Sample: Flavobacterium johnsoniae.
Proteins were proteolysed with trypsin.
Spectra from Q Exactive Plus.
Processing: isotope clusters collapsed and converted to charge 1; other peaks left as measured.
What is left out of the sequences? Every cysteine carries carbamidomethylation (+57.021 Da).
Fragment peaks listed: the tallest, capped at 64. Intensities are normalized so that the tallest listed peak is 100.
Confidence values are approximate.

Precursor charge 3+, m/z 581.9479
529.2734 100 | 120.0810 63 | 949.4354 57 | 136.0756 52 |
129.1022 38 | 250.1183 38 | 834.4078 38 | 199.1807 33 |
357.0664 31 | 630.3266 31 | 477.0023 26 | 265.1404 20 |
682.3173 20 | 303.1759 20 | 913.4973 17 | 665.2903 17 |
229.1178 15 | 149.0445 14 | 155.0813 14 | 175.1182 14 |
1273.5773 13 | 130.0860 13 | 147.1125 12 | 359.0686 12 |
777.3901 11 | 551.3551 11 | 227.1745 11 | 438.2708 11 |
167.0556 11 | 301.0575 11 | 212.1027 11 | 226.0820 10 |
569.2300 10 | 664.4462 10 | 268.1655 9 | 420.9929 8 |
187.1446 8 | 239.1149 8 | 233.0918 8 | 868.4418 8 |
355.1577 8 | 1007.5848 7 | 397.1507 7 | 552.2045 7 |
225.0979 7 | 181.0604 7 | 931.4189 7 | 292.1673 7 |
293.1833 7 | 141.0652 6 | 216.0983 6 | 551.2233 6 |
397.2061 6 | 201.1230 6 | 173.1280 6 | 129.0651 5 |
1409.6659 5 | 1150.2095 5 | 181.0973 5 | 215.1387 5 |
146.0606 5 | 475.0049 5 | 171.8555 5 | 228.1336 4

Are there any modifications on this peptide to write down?
None.

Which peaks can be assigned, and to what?
y1 175.1182; y2 303.1759; y4 529.2734; y4(2+) 265.1404; y5 630.3266; y6 777.3901; y7 834.4078; y8 949.4354; b6 569.2300; b7 682.3173; y8-H2O 931.4189; b2-H2O 226.0820; b4-H2O 397.1507; b6-H2O 551.2233; b6-NH3 552.2045; b7-NH3 665.2903; a2 216.0983; internal PG 155.0813; internal LI-CO 199.1807; internal ID-CO 201.1230; internal NP 212.1027; internal LI 227.1745; internal ID 229.1178; internal PGL 268.1655; Imm-F 120.0810

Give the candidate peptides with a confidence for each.
ENGNPGLIDGFTPEQR
How sure: 0.99
Also possible: none